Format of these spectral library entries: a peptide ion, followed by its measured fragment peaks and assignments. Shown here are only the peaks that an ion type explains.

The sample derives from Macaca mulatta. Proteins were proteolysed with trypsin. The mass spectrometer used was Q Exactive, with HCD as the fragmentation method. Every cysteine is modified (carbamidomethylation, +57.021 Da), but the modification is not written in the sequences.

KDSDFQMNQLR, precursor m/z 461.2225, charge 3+
101.07 19 Imm-Q
104.05 23 Imm-M
120.08 100 Imm-F
175.12 38 y1
288.20 12 y2
416.26 13 y3
446.19 35 b4
513.28 6 y4-NH3
530.31 40 y4
593.25 19 b5
661.34 46 y5
721.32 10 b6
How sure: almost certain